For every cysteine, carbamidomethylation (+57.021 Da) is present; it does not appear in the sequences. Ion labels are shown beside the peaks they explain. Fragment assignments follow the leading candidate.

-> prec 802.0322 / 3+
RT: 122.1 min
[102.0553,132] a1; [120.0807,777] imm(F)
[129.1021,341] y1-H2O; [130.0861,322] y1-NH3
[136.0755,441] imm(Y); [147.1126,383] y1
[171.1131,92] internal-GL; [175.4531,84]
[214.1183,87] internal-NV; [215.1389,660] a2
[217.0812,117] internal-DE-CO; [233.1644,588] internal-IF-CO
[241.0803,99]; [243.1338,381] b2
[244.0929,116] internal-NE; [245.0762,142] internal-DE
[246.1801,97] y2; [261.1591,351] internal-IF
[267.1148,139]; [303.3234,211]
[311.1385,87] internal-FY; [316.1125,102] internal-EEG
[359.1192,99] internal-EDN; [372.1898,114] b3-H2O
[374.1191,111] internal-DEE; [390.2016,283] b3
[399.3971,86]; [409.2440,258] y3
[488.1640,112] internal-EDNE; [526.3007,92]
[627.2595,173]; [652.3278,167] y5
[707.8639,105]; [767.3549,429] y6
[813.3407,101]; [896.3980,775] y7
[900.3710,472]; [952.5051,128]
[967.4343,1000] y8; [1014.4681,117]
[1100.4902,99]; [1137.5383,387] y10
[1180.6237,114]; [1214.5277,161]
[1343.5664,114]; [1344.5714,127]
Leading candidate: EIFYGANVDEEGLAEDNEYVK (high)
Molecular formula: C106H154N24O40
Precursor error: -0.3 ppm
Matched intensity: 79%
Cleavages seen: 10 of 20
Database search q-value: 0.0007
Observed mass: 2403.075 Da
Order not shown by the fragments: E1-I2, Y4-E11, G12-L13, N17-E18

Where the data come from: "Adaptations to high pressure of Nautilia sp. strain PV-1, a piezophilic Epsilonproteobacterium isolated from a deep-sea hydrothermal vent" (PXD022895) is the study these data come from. The sample was taken from Nautilia sp. PV-1. Experimental condition: strain: PV-1; material: cells; genome: NZ_CP026530. Cleaved with trypsin. Mass spectrometer: Q Exactive HF.